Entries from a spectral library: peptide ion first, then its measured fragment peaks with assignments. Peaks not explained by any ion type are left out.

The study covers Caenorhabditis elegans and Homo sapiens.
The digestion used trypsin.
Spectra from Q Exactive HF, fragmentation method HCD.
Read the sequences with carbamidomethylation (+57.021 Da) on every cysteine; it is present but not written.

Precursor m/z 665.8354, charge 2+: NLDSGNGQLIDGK
- pico 101.071 intens. 8 imm Q
- pico 129.102 intens. 24 y1-H2O+
- pico 130.087 intens. 14 y1-NH3+
- pico 147.113 intens. 26 y1+
- pico 158.092 intens. 5 internal-GQ-CO
- pico 186.087 intens. 7 internal-GQ
- pico 186.123 intens. 6 y2-H2O+
- pico 187.108 intens. 7 y2-NH3+
- pico 199.180 intens. 8 internal-LI-CO
- pico 200.140 intens. 100 a2+
- pico 201.124 intens. 14 internal-LD-CO
- pico 203.066 intens. 4 internal-DS
- pico 204.134 intens. 35 y2+
- pico 211.108 intens. 15 b2-NH3+
- pico 227.175 intens. 11 internal-LI
- pico 228.134 intens. 33 b2+
- pico 229.118 intens. 15 internal-LD
- pico 242.149 intens. 4 internal-QL
- pico 319.161 intens. 24 y3+
- pico 325.152 intens. 5 b3-H2O+
- pico 326.134 intens. 5 b3-NH3+
- pico 343.161 intens. 8 b3+
- pico 432.245 intens. 17 y4+
- pico 545.328 intens. 8 y5+
- pico 730.410 intens. 6 y7+
- pico 901.472 intens. 9 y9+
- pico 988.511 intens. 13 y10+
- pico 1103.535 intens. 19 y11+
P(correct): 99%

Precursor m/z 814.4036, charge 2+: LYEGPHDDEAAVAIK
- pico 129.102 intens. 58 y1-H2O+
- pico 130.087 intens. 45 y1-NH3+
- pico 136.076 intens. 68 imm Y
- pico 147.113 intens. 100 y1+
- pico 242.187 intens. 9 y2-H2O+
- pico 249.160 intens. 50 a2+
- pico 260.197 intens. 41 y2+
- pico 272.124 intens. 9 internal-EAA
- pico 277.155 intens. 27 b2+
- pico 331.235 intens. 37 y3+
- pico 534.768 intens. 20 y10++
- pico 564.238 intens. 14 b10++
- pico 583.292 intens. 23 y11++
- pico 599.757 intens. 13 b11++
- pico 611.807 intens. 28 y12++
- pico 667.320 intens. 15 y13-H2O++
- pico 676.331 intens. 29 y13++
- pico 757.857 intens. 13 y14++
- pico 927.387 intens. 9 b8+
- pico 931.466 intens. 8 y9+
- pico 1056.432 intens. 13 b9+
- pico 1127.474 intens. 26 b10+
- pico 1165.588 intens. 10 y11+
- pico 1198.501 intens. 73 b11+
- pico 1222.593 intens. 12 y12+
- pico 1297.569 intens. 33 b12+
- pico 1368.610 intens. 36 b13+
P(correct): 99%

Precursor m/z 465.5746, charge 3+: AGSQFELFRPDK
- pico 101.071 intens. 32 a2+
- pico 102.056 intens. 15 imm E
- pico 120.081 intens. 100 imm F
- pico 129.066 intens. 23 b2+
- pico 129.103 intens. 45 y1-H2O+
- pico 130.087 intens. 23 y1-NH3+
- pico 147.113 intens. 39 y1+
- pico 216.098 intens. 16 b3+
- pico 359.190 intens. 8 y3+
- pico 515.293 intens. 7 y4+
- pico 526.281 intens. 9 y8++
- pico 581.798 intens. 11 y9-NH3++
- pico 662.361 intens. 19 y5+
- pico 775.448 intens. 22 y6+
- pico 904.490 intens. 19 y7+
- pico 1051.551 intens. 14 y8+
P(correct): 99%

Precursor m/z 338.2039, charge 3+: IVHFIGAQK
- pico 72.081 intens. 11 imm V
- pico 74.061 intens. 2 y1++
- pico 84.045 intens. 9 imm Q-NH3
- pico 84.081 intens. 20 imm K-NH3
- pico 86.097 intens. 100 imm L/I
- pico 101.071 intens. 10 imm Q
- pico 110.072 intens. 23 imm H
- pico 120.081 intens. 23 imm F
- pico 129.066 intens. 5 internal-GA
- pico 129.102 intens. 28 y1-H2O+
- pico 130.087 intens. 17 y1-NH3+
- pico 143.118 intens. 12 internal-IG-CO
- pico 147.113 intens. 28 y1+
- pico 171.113 intens. 3 internal-IG
- pico 185.165 intens. 3 a2+
- pico 209.141 intens. 5 internal-VH-CO
- pico 237.135 intens. 19 internal-VH
- pico 257.161 intens. 3 y2-H2O+
- pico 258.145 intens. 9 y2-NH3+
- pico 275.171 intens. 3 y2+
- pico 285.134 intens. 4 internal-HF
- pico 350.218 intens. 9 b3+
- pico 384.203 intens. 5 internal-VHF
- pico 400.724 intens. 12 y7++
- pico 403.230 intens. 12 y4+
- pico 516.312 intens. 5 y5+
- pico 663.382 intens. 8 y6+
P(correct): 99%